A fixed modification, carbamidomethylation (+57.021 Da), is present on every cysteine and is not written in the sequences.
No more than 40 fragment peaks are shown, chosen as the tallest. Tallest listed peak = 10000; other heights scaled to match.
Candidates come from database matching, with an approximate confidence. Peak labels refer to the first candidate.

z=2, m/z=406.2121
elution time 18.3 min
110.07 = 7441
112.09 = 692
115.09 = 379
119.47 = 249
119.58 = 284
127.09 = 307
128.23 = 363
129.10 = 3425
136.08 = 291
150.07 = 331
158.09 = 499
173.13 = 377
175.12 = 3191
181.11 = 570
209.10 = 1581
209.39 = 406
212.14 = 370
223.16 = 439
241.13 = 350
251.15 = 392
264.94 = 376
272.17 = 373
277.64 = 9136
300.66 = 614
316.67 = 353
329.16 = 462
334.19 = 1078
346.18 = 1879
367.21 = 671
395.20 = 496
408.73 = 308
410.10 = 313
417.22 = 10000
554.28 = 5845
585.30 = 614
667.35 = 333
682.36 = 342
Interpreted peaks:
y1 175.12
y3 346.18
y4 417.22
y5 554.28
y5++ 277.64
y6++ 334.19
b4 395.20
y1-NH3 158.09
y3-NH3 329.16
a4 367.21
internal HA-CO 181.11
internal HA 209.10
internal LH-CO 223.16
internal LH 251.15
Imm-H 110.07
Imm-R-NH3 112.09
Call: GSLHANGR
Chance of being right: 99%
PTMs: none
Formula: C32H54N14O11
Intensity explained: 80%
Backbone bonds with an ion: 5 of 7
Taxon: Homo sapiens
Precursor neutral mass: 810.410 Da
Stretches of unproven order: G1-S2, N6-G7

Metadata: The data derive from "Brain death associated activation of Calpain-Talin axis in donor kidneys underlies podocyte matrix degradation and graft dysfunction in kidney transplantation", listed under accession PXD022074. The sample is from Homo sapiens. Experimental condition: run type: fraction series; material: kidney cortex biopsy, pooled; fraction: gel slice 06. The enzyme used for digestion was trypsin. The experiment used Q Exactive HF as its mass spectrometer.